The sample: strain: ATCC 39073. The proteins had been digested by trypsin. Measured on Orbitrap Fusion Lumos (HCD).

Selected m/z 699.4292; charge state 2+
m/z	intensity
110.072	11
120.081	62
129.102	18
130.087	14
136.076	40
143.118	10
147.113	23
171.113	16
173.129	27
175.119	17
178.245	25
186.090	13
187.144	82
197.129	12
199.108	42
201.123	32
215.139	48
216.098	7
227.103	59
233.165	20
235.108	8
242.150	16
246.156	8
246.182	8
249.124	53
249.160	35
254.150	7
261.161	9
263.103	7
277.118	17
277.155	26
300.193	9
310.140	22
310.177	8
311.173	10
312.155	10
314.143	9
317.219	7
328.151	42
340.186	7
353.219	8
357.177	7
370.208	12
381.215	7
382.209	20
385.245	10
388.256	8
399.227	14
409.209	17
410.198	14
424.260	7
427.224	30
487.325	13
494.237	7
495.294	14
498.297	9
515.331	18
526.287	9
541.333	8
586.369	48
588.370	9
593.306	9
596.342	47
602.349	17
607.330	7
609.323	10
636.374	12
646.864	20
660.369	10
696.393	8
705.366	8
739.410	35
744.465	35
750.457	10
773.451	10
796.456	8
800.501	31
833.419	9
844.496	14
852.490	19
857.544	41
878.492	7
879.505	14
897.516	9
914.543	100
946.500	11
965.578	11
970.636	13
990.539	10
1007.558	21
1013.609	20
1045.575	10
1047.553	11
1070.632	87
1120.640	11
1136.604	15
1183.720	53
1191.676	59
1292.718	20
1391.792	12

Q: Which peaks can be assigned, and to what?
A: y1 (175.119) | a2 (187.144) | b2-H2O (197.129) | b2 (215.139) | int. IAG (242.150) | y2 (246.156) | b4 (385.245) | y5 (515.331) | y6 (586.369) | y8 (800.501) | y9-NH3 (897.516) | y9 (914.543) | y10 (1013.609) | y11 (1070.632) | y12 (1183.720)

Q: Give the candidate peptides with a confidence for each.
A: TILGVNTIAGLVAR
Assignment confidence: 0.99
Probable second peptide in the scan: FLEYALTELAAR (2+, m/z 698.88): b2 (261.161) | y6 (660.369) | y7 (773.451) | y8 (844.496) | y9 (1007.558)